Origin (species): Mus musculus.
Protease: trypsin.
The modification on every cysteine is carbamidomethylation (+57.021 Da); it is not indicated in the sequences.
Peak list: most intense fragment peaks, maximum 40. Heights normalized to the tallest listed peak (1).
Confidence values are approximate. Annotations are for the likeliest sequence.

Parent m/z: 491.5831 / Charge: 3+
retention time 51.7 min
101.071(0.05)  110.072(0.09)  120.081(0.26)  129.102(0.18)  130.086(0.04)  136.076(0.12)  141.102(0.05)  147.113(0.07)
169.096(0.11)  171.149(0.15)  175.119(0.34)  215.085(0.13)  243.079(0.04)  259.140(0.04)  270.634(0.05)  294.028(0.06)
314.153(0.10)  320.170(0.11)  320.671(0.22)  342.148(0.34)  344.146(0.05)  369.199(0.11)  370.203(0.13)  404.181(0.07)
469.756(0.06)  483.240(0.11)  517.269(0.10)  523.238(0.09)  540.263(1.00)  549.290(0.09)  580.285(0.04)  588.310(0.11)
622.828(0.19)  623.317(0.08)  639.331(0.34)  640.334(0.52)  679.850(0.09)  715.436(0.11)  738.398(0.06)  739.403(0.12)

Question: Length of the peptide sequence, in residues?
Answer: 12 residues.

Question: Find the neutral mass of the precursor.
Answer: With 1.00728 as the proton mass, (m/z − 1.00728) × 3 = 1471.727 Da.

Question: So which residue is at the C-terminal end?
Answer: Residue: arginine (R).

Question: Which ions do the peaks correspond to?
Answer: 175.119: y1 +R | 517.269: y4 +LND | 259.140: y4^2 | 588.310: y5 +A | 549.290: y9^2 | 622.828: y10^2 +F | 679.850: y11^2 +N | 101.071: imm(Q) | 120.081: imm(F)

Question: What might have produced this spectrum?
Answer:
1. NNFRPQQALNDR | 0.99